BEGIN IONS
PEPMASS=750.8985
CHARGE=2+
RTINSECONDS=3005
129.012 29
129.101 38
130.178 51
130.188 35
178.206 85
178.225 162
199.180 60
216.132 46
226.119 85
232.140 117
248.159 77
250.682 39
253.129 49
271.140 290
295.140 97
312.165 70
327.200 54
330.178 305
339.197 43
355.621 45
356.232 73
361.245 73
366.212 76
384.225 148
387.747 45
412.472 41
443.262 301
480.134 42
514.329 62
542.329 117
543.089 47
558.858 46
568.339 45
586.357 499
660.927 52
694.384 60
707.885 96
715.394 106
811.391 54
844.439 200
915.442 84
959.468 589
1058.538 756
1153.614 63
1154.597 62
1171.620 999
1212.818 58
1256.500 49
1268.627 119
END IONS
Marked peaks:
y2: 248.159
y3: 361.245
y5: 586.357
y6: 715.394
y7: 844.439
y8: 959.468
y9: 1058.538
y10: 1171.620
b2: 330.178
b3: 443.262
b4: 542.329
b7: 915.442
y1-H2O: 129.101
y5-H2O: 568.339
y10-H2O: 1153.614
y10-NH3: 1154.597
b2-H2O: 312.165
internal-PQ: 226.119
Rank 1: SK(gg)LVDEEPQLTK - 0.99
Mods: a diglycine remnant of ubiquitin on K2; Chemical formula: C64H109N17O24; Calculated mass: 1499.7831 Da; Mass error: -0.5 ppm; Bonds covered: 8 of 11; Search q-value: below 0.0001; Protein: ATP-binding cassette sub-family F member 2 (ABCF2, Q9UG63); Location: 607-618; Precursor neutral mass: 1499.782 Da; Order not fixed by the main ion series: S1-K2, P8-Q9, T11-K12

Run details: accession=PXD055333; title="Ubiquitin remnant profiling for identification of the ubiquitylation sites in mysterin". Derived from Homo sapiens. Conditions of this sample: strain: HEK293T; material: cells; genotype: mysterin RING finger mutant (H4014N) overexpression; extract: K-ε-GG ubiquitin remnant peptide enrichment. Digestion enzyme: trypsin. Acquisition details: instrument Orbitrap Fusion Lumos, fragmentation HCD.